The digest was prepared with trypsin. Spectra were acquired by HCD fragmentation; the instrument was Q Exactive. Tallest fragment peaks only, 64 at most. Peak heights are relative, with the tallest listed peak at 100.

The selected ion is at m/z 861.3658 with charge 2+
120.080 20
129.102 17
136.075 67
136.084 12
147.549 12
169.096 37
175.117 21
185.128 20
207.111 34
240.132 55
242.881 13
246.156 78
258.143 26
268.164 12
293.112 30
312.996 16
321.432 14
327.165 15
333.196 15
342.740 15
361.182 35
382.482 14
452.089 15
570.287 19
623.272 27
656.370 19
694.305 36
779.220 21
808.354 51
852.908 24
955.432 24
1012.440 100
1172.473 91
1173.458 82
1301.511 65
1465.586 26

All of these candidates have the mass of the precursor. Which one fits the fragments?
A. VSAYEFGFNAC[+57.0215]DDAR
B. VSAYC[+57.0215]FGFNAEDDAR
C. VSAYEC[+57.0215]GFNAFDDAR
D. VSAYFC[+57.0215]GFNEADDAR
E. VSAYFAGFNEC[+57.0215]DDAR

C = VSAYEC[+57.0215]GFNAFDDAR.

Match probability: 0.99
Fragment ions:
175.117  y1
246.156  y2
361.182  y3
623.272  y5
694.305  y6
808.354  y7
955.432  y8
1012.440  y9
1172.473  y10
1301.511  y11
258.143  b3
169.096  b2-H2O
240.132  b3-H2O
293.112  YE internal
120.080  Imm-F
136.075  Imm-Y